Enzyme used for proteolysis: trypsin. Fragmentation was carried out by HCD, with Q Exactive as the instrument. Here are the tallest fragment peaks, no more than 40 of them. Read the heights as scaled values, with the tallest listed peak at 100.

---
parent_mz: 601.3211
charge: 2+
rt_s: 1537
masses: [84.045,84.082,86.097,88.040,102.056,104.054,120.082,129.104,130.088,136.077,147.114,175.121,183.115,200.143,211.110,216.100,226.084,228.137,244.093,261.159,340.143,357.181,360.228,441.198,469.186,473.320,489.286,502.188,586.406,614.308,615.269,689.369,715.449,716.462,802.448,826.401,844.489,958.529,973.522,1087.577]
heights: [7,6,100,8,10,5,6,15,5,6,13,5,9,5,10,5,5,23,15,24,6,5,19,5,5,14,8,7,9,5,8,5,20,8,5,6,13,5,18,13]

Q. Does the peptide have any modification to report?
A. Negative.

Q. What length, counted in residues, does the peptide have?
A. Its length is 10 residues.

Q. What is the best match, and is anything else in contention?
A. ENNEIISNIR (prob. 0.99)

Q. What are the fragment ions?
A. 86.097 -> immonium L/I, 715.449 -> y6, 244.093 -> b2, 844.489 -> y7, 102.056 -> a1, 489.286 -> y4, 84.045 -> immonium E-H2O, 175.121 -> y1, 216.100 -> a2, 958.529 -> y8, 226.084 -> b2-H2O

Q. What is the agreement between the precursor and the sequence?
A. Expected m/z 601.3122; deviation +14.8 ppm.

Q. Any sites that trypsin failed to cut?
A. Zero missed sites.

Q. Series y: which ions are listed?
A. y1, y4, y6, y7 and y8.

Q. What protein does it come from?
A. Alpha-mannosidase 2 (MAN2A1, Q16706), residues 64 to 73.